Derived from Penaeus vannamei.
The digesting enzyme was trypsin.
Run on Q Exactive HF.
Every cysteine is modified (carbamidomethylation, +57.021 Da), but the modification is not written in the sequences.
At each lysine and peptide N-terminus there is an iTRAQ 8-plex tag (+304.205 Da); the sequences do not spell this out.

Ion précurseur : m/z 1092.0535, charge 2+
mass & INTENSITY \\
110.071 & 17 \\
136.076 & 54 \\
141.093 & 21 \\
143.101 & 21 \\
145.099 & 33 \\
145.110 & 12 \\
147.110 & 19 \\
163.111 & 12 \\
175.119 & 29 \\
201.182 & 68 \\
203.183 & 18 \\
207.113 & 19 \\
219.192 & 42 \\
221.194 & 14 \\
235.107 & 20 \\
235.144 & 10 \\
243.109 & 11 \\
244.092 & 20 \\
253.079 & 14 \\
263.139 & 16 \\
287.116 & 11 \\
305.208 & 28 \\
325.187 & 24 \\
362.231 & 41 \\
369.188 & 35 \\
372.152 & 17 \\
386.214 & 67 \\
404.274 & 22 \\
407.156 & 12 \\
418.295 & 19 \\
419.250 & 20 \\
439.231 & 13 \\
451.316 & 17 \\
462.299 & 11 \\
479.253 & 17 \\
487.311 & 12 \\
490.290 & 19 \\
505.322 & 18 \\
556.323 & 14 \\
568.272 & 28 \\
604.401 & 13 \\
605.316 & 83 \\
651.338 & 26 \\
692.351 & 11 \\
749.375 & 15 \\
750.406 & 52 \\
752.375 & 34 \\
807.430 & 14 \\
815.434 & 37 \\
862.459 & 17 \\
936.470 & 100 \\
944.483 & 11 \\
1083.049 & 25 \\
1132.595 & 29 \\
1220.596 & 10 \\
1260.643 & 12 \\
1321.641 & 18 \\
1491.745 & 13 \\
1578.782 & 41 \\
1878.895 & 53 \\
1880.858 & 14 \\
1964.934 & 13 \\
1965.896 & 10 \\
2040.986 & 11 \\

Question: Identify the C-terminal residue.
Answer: R, that is, arginine.

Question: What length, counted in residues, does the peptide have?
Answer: Residues: 19.

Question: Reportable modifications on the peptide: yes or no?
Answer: Modifications to report: none.

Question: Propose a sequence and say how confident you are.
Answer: GGADSGLTEFESATGIPNR, secure

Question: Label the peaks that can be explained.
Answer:
y1+	175.119
internal GAD	244.092
internal IPN	325.187
b1+	362.231
y3-NH3+	369.188
y3+	386.214
b2+	419.250
a3+	462.299
b3+	490.290
y5+	556.323
b4+	605.316
b5+	692.351
b6+	749.375
y8+	815.434
b7+	862.459
y9+	944.483
precursor-H2O++	1083.049
y11+	1220.596
y12+	1321.641
y14+	1491.745
y15+	1578.782

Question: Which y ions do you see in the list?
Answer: y1, y3, y5, y8, y9, y11, y12, y14 and y15.

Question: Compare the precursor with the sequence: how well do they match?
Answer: Error in ppm: +5.3 (calculated m/z 1092.0477).

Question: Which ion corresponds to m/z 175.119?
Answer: The ion observed at m/z 175.119 is y1+. It represents the last residue (R), charge 1+.

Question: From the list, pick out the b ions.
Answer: b1, b2, b3, b4, b5, b6 and b7.